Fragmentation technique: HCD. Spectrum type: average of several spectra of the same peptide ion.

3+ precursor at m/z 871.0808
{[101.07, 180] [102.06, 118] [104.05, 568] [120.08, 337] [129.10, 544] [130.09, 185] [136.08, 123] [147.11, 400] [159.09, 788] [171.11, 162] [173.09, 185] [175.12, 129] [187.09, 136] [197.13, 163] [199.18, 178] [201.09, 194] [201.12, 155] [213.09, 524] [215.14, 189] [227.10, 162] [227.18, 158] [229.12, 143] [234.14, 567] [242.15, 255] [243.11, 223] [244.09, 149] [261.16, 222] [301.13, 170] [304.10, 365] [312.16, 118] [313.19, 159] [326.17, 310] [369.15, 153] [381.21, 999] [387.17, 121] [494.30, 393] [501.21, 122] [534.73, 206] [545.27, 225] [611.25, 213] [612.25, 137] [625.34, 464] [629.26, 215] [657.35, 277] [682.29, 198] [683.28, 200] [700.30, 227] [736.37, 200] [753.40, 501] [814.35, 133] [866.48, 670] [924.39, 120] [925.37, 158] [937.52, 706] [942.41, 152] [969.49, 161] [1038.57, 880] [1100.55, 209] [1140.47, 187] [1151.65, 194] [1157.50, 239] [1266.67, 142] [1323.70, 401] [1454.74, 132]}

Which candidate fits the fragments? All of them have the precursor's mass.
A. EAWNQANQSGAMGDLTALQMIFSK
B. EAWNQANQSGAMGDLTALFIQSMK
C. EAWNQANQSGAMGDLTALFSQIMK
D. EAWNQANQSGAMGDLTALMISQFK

EAWNQANQSGAMGDLTALQMIFSK, candidate A. Ion types: b and y; matched: 21 for A, 17 for B, 17 for C and 17 for D.

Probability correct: 99%
Peak identities:
- 147.11: y1+
- 234.14: y2+
- 381.21: y3+
- 494.30: y4+
- 625.34: y5+
- 753.40: y6+
- 866.48: y7+
- 937.52: y8+
- 1038.57: y9+
- 1151.65: y10+
- 1266.67: y11+
- 1323.70: y12+
- 1454.74: y13+
- 201.09: b2+
- 387.17: b3+
- 501.21: b4+
- 629.26: b5+
- 700.30: b6+
- 814.35: b7+
- 942.41: b8+
- 1157.50: b11+
- 129.10: y1-H2O+
- 130.09: y1-NH3+
- 736.37: y6-NH3+
- 369.15: b3-H2O+
- 611.25: b5-H2O+
- 682.29: b6-H2O+
- 683.28: b6-NH3+
- 924.39: b8-H2O+
- 925.37: b8-NH3+
- 1140.47: b11-NH3+
- 102.06: a1+
- 173.09: a2+
- 197.13: internal LT-H2O
- 201.12: internal DL-CO
- 215.14: internal LT
- 229.12: internal DL
- 242.15: internal LQ
- 243.11: internal NQ
- 261.16: internal IF
- 301.13: internal WN
- 304.10: internal MGD
- 313.19: internal ALQ
- 101.07: imm. Q
- 104.05: imm. M
- 120.08: imm. F
- 159.09: imm. W
- 612.25: b5-H2O+ isotope